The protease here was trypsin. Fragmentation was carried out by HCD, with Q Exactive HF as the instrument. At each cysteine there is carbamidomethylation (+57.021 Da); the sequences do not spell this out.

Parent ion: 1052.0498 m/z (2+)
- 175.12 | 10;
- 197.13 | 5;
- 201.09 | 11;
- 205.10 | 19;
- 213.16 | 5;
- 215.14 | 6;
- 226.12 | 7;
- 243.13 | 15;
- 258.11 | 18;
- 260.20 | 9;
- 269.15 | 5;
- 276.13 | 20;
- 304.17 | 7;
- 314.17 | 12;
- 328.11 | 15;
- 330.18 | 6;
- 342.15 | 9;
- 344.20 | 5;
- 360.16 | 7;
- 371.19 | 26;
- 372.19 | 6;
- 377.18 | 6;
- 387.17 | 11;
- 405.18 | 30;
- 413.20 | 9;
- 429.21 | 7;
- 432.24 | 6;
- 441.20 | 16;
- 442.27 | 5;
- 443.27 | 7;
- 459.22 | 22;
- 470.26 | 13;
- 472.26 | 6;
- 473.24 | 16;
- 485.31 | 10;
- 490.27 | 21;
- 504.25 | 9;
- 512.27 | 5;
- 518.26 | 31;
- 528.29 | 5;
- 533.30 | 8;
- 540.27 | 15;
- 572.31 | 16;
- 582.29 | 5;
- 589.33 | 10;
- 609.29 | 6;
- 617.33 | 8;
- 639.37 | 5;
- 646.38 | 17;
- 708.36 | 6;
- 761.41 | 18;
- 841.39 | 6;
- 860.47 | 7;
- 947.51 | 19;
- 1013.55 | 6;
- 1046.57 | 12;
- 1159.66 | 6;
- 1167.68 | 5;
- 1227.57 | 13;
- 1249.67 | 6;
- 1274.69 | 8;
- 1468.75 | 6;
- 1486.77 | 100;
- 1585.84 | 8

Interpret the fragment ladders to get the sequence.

The precursor m/z of 1052.0498 at charge 2+ translates to a neutral mass of 2102.085 Da.

y ions in order from the C-terminus, measured from water plus a proton (19.018):
y2 260.20: +241.18 = possibly K + L/I (order not shown)
y4 432.24: +172.04 = possibly D + G (order not shown)
y5 533.30: +101.06 = T
y6 646.38: +113.08 = L/I
y7 761.41: +115.03 = D
y8 860.47: +99.06 = V
y9 947.51: +87.04 = S
y10 1046.57: +99.06 = V
y11 1159.66: +113.09 = L/I
y12 1274.69: +115.03 = D
y14 1486.77: +212.08 = possibly D + P (order not shown)
y15 1585.84: +99.07 = V
Gap from the last y ion to MH+: 517.25 = a gap, not read here

b series, read from the N-terminus, starting from a proton (1.007):
b2 205.10: +204.09 = possibly F + G (order not shown)
b3 276.13: +71.03 = A
b4 405.18: +129.05 = E
b5 518.26: +113.08 = L/I
b6 617.33: +99.07 = V

Sequence with mass gaps: [204.09 Da]AELV[212.08 Da]DLVSVDLT[172.04 Da][241.18 Da]. Read L as L or I.

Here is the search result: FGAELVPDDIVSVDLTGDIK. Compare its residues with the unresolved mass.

Gap 204.09 -> FG (204.090)
Gap 212.08 -> PD (212.080)
Gap 172.04 -> GD (172.048)
Gap 241.18 -> IK (241.179)
Peptide mass: 2102.078 Da (calculated).

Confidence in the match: high
Peak assignments:
mz,ion
197.13,internal VP
201.09,internal AE
205.10,b2
213.16,internal LV
215.14,internal LT
243.13,internal EL
258.11,internal GAE
260.20,y2
276.13,b3
314.17,internal AEL
328.11,internal PDD
371.19,internal GAEL
377.18,a4
387.17,b4-H2O
405.18,b4
432.24,y4
441.20,internal PDDI
490.27,a5
518.26,b5
533.30,y5
540.27,internal PDDIV
589.33,a6
617.33,b6
646.38,y6
761.41,y7
860.47,y8
947.51,y9
1046.57,y10
1159.66,y11
1274.69,y12
1468.75,y14-H2O
1486.77,y14
1585.84,y15